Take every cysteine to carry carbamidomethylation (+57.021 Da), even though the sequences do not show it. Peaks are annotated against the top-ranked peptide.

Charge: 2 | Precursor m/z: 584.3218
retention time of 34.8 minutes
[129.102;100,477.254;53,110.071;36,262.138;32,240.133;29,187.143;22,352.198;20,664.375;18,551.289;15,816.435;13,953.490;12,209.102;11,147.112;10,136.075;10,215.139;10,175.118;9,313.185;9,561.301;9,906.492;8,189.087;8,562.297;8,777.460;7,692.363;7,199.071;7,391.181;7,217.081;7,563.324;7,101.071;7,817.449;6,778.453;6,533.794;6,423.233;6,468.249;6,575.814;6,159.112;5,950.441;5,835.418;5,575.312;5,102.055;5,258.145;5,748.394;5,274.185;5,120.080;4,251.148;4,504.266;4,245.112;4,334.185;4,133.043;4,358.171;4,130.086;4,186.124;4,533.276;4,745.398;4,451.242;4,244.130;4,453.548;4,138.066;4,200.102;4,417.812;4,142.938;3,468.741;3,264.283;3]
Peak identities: 262.138 y(2) | 391.181 y(3) | 504.266 y(4) | 745.398 y(6) | 816.435 y(7) | 953.490 y(8) | 477.254 y(8)++ | 533.794 y(9)++ | 215.139 b(2) | 352.198 b(3) | 423.233 b(4) | 551.289 b(5) | 664.375 b(6) | 777.460 b(7) | 906.492 b(8) | 244.130 y(2)-H2O | 245.112 y(2)-NH3 | 468.249 y(8)-H2O++ | 468.741 y(8)-NH3++ | 334.185 b(3)-H2O | 533.276 b(5)-H2O | 187.143 a(2) | 575.312 precursor-H2O++ | 575.814 precursor-NH3++ | 200.102 int AQ | 209.102 int HA | 240.133 int EK-H2O | 251.148 int LH | 258.145 int EK | 313.185 int AQI | 101.071 imm. Q | 102.055 imm. E | 110.071 imm. H
Ranked matches:
1. TLHAQIIEKD	99%
Elemental formula: C51H86N14O17
Theoretical neutral mass: 1166.6295 Da
Share of listed intensity explained: 60%
Backbone bonds with an ion: 8 of 9
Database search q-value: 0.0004
From protein: Angiomotin (AMOT, Q4VCS5)
Position in protein: 750-759
Cleavage: one end was not made by the enzyme
Order not shown by the fragments: K9-D10

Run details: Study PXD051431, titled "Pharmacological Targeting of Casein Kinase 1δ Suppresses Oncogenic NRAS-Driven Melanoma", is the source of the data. This sample is of Homo sapiens origin. Sample details: material: cells; treatment: bait: FLAG-S-USP46; extract: tandem affinity purification (anti-FLAG then S-protein). Proteolysis was carried out with trypsin. The fragmentation method was HCD, and the measurements were made on Q Exactive.